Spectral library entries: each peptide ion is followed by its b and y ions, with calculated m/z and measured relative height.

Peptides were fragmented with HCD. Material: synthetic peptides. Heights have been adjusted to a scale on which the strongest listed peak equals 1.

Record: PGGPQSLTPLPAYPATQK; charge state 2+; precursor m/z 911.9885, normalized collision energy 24
  147.113  0.04 y1
  212.103  0.01 b3
  275.171  0.06 y2
  376.219  0.07 y3
  437.214  0.20 b5
  447.256  0.02 y4
  524.246  0.14 b6
  544.309  0.69 y5
  637.330  0.38 b7
  707.372  0.12 y6
  738.378  0.61 b8
  778.409  0.02 y7
  806.441  0.13 y15^2
  834.951  0.12 y16^2
  835.431  0.12 b9
  863.462  0.03 y17^2
  875.462  0.57 y8
  948.515  0.39 b10
  988.546  0.03 y9
  1085.599  1.00 y10
  1116.605  0.08 b12
  1186.647  0.55 y11
  1279.668  0.29 b13
  1299.731  0.10 y12
  1386.763  0.07 y13
  1447.758  0.03 b15

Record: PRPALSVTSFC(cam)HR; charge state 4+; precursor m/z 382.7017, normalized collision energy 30
  175.119  0.56 y1
  211.629  0.09 b4^2
  236.108  0.03 y5^3
  236.608  0.04 y3^2
  254.161  0.37 b2
  310.142  0.19 y4^2
  311.687  0.05 b6^2
  312.178  0.23 y2
  353.658  0.23 y5^2
  404.182  0.41 y6^2
  422.251  1.00 b4
  472.209  0.46 y3
  535.335  0.22 b5
  619.277  0.43 y4
  622.367  0.18 b6
  706.309  0.44 y5
  721.436  0.04 b7
  807.357  0.48 y6

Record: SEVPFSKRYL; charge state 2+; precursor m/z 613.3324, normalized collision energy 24
  132.102  0.01 y1
  217.082  0.41 b2
  295.165  0.01 y2
  316.150  0.14 b3
  407.235  0.01 y6^2
  413.203  0.01 b4
  451.266  0.02 y3
  455.761  1.00 y7^2
  466.253  0.01 b8^2
  505.295  0.43 y8^2
  547.785  0.02 b9^2
  569.816  0.01 y9^2
  579.361  0.02 y4
  666.393  0.06 y5
  813.462  0.05 y6
  910.515  0.77 y7
  931.500  0.01 b8
  1009.583  0.04 y8

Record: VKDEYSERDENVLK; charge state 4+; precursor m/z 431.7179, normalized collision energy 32
  147.113  0.87 y1
  180.136  0.03 y3^2
  228.171  0.11 b2
  260.197  0.57 y2
  343.198  0.11 b3
  359.265  0.08 y3
  437.243  0.10 y7^2
  472.240  0.16 b4
  473.308  0.05 y4
  501.764  0.21 y8^2
  542.265  0.10 y13^3
  545.280  1.00 y9^2
  602.351  0.03 y5
  626.278  0.10 b10^2
  626.812  0.12 y10^2
  635.304  0.06 b5
  683.299  0.19 b11^2
  691.333  0.07 y11^2
  722.336  0.03 b6
  748.847  0.16 y12^2

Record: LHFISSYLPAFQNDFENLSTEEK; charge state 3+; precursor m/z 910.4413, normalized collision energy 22
  147.113  0.06 y1
  251.150  0.08 b2
  398.219  0.05 b3
  405.198  0.09 y3
  424.719  0.02 b7^2
  481.261  0.10 b8^2
  506.246  0.17 y4
  511.303  0.07 b4
  529.787  0.13 b9^2
  548.761  0.02 y9^2
  565.306  0.18 b10^2
  593.278  0.36 y5
  598.335  0.03 b5
  638.840  0.13 b11^2
  663.296  0.07 y11^2
  685.367  0.04 b6
  702.869  0.10 b12^2
  706.362  0.08 y6
  727.326  0.13 y12^2
  759.891  0.09 b13^2
  800.860  0.18 y13^2
  817.404  0.09 b14^2
  820.405  0.22 y7
  848.430  0.26 b7
  884.905  1.00 y15^2
  890.938  0.05 b15^2
  941.447  0.07 y16^2
  949.447  0.20 y8
  955.460  0.05 b16^2
  961.514  1.00 b8
  1012.481  0.04 b17^2
  1058.567  0.01 b9
  1069.023  0.09 b18^2
  1096.516  0.15 y9
  1112.539  0.03 b19^2
  1129.604  0.20 b10
  1211.543  0.13 y10
  1227.584  0.01 b21^2
  1276.672  0.10 b11
  1292.106  0.01 b22^2
  1325.586  0.25 y11
  1404.731  0.04 b12
  1453.644  0.11 y12
  1600.713  0.05 y13
  1671.750  0.01 y14
  1768.802  0.02 y15

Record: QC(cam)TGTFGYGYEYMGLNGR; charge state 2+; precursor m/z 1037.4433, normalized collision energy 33
  175.119  0.11 y1
  289.096  0.16 b2
  346.183  0.20 y3
  390.144  0.10 b3
  516.289  0.15 y5
  647.329  0.18 y6
  810.393  0.40 y7
  939.435  0.36 y8
  1102.499  0.18 y9
  1159.520  1.00 y10
  1322.583  0.41 y11
  1379.605  0.99 y12
  1526.673  0.38 y13

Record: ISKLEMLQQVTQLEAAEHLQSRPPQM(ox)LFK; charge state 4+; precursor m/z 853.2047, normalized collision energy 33
  147.113  0.26 y1
  201.123  0.38 b2
  294.181  0.23 y2
  329.218  0.20 b3
  442.302  0.29 b4
  472.268  0.27 b8^2
  536.297  0.45 b9^2
  560.303  0.11 y9^2
  571.345  0.29 b5
  585.831  0.10 b10^2
  624.332  0.18 y10^2
  636.355  0.17 b11^2
  702.385  0.58 b6
  747.388  0.19 y19^3
  749.403  0.24 y12^2
  780.411  0.27 y20^3
  813.925  0.25 y13^2
  815.470  0.45 b7
  849.443  0.46 y14^2
  876.465  0.47 y7
  884.962  0.69 y15^2
  943.528  0.55 b8
  949.483  1.00 y16^2
  1006.025  0.59 y17^2
  1070.054  0.23 y18^2
  1070.565  0.51 y27^3
  1071.587  0.38 b9
  1088.569  0.48 b28^3
  1120.578  0.95 y19^2
  1170.112  0.33 y20^2

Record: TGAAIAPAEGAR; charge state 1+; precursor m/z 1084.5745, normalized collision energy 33
  159.076  0.03 b2
  175.119  0.58 y1
  230.114  0.24 b3
  246.156  0.05 y2
  301.151  0.60 b4
  303.178  1.00 y3
  414.235  0.23 b5
  432.220  0.09 y4
  485.272  0.15 b6
  503.257  0.03 y5
  582.325  0.05 b7
  600.310  0.43 y6
  653.362  0.04 b8
  671.347  0.19 y7
  782.404  0.04 b9
  784.431  0.07 y8
  839.426  0.02 b10
  855.468  0.06 y9
  910.463  0.02 b11
  926.505  0.05 y10
  983.527  0.07 y11

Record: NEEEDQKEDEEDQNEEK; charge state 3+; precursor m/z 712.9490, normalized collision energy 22
  244.093  0.45 b2
  373.135  0.13 b3
  501.704  0.07 b8^2
  519.241  0.07 y4
  688.260  0.07 b11^2
  762.326  0.15 y6
  818.334  0.17 y13^2
  882.856  0.49 y14^2
  891.369  0.16 y7
  947.377  1.00 y15^2

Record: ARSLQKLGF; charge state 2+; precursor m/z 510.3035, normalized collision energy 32
  166.086  0.20 y1
  223.108  0.31 y2
  228.146  0.05 b2
  278.664  0.02 b5^2
  315.178  0.03 b3
  336.192  0.10 y3
  342.711  0.06 b6^2
  353.218  0.01 y6^2
  399.253  1.00 b7^2
  427.764  0.45 b8^2
  428.262  0.38 b4
  464.287  0.12 y4
  474.785  0.01 y8^2
  556.320  0.76 b5
  592.345  0.02 y5
  684.415  0.89 b6
  705.429  0.01 y6
  792.461  0.04 y7
  797.499  0.18 b7
  854.521  0.02 b8

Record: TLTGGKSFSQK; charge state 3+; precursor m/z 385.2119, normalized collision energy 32
  147.113  1.00 y1
  215.139  0.54 b2
  255.140  0.08 y4^2
  275.171  0.23 y2
  323.182  0.06 b7^2
  362.203  0.53 y3
  362.703  0.18 y6^2
  391.214  0.27 y7^2
  419.725  0.68 y8^2
  470.248  0.65 y9^2
  509.272  0.34 y4
  526.790  0.07 y10^2
  596.304  0.90 y5
  724.399  0.12 y6
  781.420  0.26 y7
  838.442  0.24 y8
  939.489  0.06 y9

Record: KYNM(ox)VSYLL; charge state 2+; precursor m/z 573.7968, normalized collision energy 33
  132.102  0.77 y1
  245.186  0.49 y2
  277.126  0.07 b4^2
  292.166  0.02 b2
  326.660  0.04 b5^2
  370.176  0.21 b6^2
  406.208  0.04 b3
  553.244  0.16 b4
  652.312  0.25 b5
  739.344  0.50 b6
  902.408  1.00 b7
  1015.492  0.21 b8

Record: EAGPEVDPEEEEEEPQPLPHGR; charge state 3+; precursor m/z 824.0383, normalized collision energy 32
  175.119  0.05 y1
  201.087  0.04 b2
  232.140  0.14 y2
  233.630  0.08 y4^2
  258.108  0.02 b3
  338.698  0.05 y6^2
  355.161  0.06 b4
  369.199  0.08 y3
  451.254  0.15 y8^2
  466.252  0.83 y4
  484.204  0.02 b5
  579.336  0.05 y5
  583.272  0.04 b6
  676.389  1.00 y6
  698.299  0.04 b7
  709.339  0.02 y12^2
  773.860  0.01 y13^2
  795.352  0.01 b8
  804.448  0.06 y7
  886.908  0.17 y15^2
  901.500  0.76 y8
  924.395  0.02 b9
  944.421  0.05 y16^2
  993.956  0.03 y17^2
  1030.543  0.10 y9
  1053.437  0.03 b10
  1058.477  0.01 y18^2
  1107.003  0.02 y19^2
  1135.514  0.01 y20^2
  1159.585  0.08 y10
  1182.480  0.02 b11
  1288.628  0.06 y11
  1311.522  0.01 b12
  1417.671  0.04 y12
  1546.713  0.02 y13
  1569.608  0.01 b14
  1675.756  0.01 y14
  1772.809  0.01 y15

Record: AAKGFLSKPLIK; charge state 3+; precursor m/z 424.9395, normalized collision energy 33
  143.081  0.15 b2
  147.113  0.45 y1
  235.670  0.23 y4^2
  260.197  0.41 y2
  271.176  0.03 b3
  299.718  0.01 y5^2
  328.198  0.09 b4
  343.234  0.03 y6^2
  373.281  0.12 y3
  399.776  0.06 y7^2
  450.769  0.03 b9^2
  470.334  1.00 y4
  473.310  0.03 y8^2
  475.266  0.33 b5
  501.821  0.15 y9^2
  507.311  0.03 b10^2
  563.853  0.01 b11^2
  565.868  0.24 y10^2
  588.350  0.19 b6
  598.429  0.11 y5
  601.387  0.09 y11^2
  675.382  0.08 b7
  685.461  0.32 y6
  798.545  0.13 y7
  803.477  0.05 b8
  900.530  0.01 b9
  945.613  0.02 y8
  1002.635  0.11 y9
  1013.614  0.02 b10